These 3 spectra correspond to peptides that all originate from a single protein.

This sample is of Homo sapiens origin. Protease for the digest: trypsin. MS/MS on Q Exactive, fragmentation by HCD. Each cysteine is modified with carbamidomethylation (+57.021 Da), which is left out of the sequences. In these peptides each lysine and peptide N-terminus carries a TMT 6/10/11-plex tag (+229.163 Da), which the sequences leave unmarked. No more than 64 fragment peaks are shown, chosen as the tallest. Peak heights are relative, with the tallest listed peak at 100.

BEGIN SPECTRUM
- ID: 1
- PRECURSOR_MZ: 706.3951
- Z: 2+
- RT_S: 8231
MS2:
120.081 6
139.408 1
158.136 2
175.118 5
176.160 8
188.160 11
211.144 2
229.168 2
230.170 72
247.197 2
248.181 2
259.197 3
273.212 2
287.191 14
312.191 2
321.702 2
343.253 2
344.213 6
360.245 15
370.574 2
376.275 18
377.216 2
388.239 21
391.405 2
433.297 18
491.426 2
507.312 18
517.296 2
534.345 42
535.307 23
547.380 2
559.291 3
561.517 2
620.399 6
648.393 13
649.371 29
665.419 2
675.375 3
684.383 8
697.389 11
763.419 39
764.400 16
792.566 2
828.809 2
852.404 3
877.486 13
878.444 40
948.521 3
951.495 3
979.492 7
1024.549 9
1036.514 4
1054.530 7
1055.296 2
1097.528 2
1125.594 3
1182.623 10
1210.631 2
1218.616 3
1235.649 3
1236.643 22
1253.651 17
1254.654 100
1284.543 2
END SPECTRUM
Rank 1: GTFLDDTGK [0.99]
Matched peaks:
| m/z | ion |
|---|---|
| 120.081 | imm. F |
| 230.170 | tag ion |
| 259.197 | a1 |
| 287.191 | b1 |
| 360.245 | a2 |
| 376.275 | y1 |
| 388.239 | b2 |
| 433.297 | y2 |
| 507.312 | a3 |
| 517.296 | b3-H2O |
| 534.345 | y3 |
| 535.307 | b3 |
| 620.399 | a4 |
| 648.393 | b4 |
| 649.371 | y4 |
| 697.389 | precursor-H2O 2+ |
| 763.419 | b5 |
| 764.400 | y5 |
| 877.486 | y6 |
| 878.444 | b6 |
| 951.495 | a7 |
| 979.492 | b7 |
| 1024.549 | y7 |
| 1036.514 | b8 |
| 1125.594 | y8 |

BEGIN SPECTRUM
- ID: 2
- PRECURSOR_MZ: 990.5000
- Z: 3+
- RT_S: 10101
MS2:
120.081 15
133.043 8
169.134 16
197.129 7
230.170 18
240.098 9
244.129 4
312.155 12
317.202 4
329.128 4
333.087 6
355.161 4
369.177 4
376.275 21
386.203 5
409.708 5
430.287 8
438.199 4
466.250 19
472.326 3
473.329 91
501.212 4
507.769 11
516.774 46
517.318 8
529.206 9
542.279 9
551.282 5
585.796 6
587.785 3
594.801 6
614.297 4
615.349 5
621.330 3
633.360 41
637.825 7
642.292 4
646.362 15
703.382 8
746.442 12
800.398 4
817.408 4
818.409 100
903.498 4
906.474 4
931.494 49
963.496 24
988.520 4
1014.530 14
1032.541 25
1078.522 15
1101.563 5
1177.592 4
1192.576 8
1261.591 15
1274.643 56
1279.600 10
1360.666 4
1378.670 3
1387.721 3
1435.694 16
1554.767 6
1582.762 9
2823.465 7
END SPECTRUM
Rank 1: SLSEGDITCSVGFIPVDGCICPK [0.99]
Matched peaks:
| m/z | ion |
|---|---|
| 120.081 | imm. F |
| 133.043 | imm. C(cam) |
| 169.134 | int PV-CO |
| 197.129 | int PV |
| 230.170 | tag ion |
| 244.129 | int SVG |
| 312.155 | int PVD |
| 317.202 | b1 |
| 333.087 | int DGC |
| 369.177 | int PVDG |
| 376.275 | y1 |
| 430.287 | b2 |
| 473.329 | y2 |
| 517.318 | b3 |
| 529.206 | int PVDGC |
| 615.349 | y3-H2O |
| 633.360 | y3 |
| 637.825 | y9 2+ |
| 642.292 | int PVDGCI |
| 646.362 | b4 |
| 703.382 | b5 |
| 746.442 | y4 |
| 800.398 | b6-H2O |
| 818.409 | b6 |
| 903.498 | a7 |
| 906.474 | y5 |
| 931.494 | b7 |
| 963.496 | y6 |
| 1014.530 | b8-H2O |
| 1032.541 | b8 |
| 1078.522 | y7 |
| 1177.592 | y8 |
| 1192.576 | b9 |
| 1261.591 | b10-H2O |
| 1274.643 | y9 |
| 1279.600 | b10 |
| 1360.666 | b11-H2O |
| 1378.670 | b11 |
| 1387.721 | y10 |
| 1435.694 | b12 |
| 1554.767 | a13 |
| 1582.762 | b13 |

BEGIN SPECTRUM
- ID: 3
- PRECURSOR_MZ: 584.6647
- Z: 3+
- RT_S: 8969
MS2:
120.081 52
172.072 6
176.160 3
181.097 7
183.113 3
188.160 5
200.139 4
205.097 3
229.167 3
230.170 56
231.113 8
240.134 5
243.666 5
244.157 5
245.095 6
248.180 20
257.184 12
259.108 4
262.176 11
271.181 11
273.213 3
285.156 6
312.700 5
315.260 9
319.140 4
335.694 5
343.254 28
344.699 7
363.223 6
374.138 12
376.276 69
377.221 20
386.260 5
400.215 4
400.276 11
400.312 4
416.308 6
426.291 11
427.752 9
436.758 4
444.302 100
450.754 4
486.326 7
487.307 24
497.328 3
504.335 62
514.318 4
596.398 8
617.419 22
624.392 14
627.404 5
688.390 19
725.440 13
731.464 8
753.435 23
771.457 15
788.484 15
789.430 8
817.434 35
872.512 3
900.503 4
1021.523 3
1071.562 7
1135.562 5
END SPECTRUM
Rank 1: LTPM(+15.99)EFGNLQK [0.99]
Matched peaks:
| m/z | ion |
|---|---|
| 120.081 | imm. F |
| 172.072 | int GN |
| 205.097 | int FG |
| 230.170 | tag ion |
| 244.157 | y2-NH3 2+ |
| 245.095 | int PM(+15.99) |
| 285.156 | int GNL |
| 315.260 | a1 |
| 319.140 | int FGN |
| 343.254 | b1 |
| 374.138 | int PM(+15.99)E |
| 376.276 | y1 |
| 416.308 | a2 |
| 426.291 | b2-H2O |
| 444.302 | b2 |
| 486.326 | y2-H2O |
| 487.307 | y2-NH3 |
| 504.335 | y2 |
| 617.419 | y3 |
| 624.392 | b4-CH4SO |
| 688.390 | b4 |
| 731.464 | y4 |
| 753.435 | b5-CH4SO |
| 771.457 | y5-NH3 |
| 788.484 | y5 |
| 817.434 | b5 |
| 900.503 | b6-CH4SO |
| 1021.523 | b7 |
| 1071.562 | b8-CH4SO |
| 1135.562 | b8 |

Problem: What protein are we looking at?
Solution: Mucin-5AC (MUC5AC, P98088).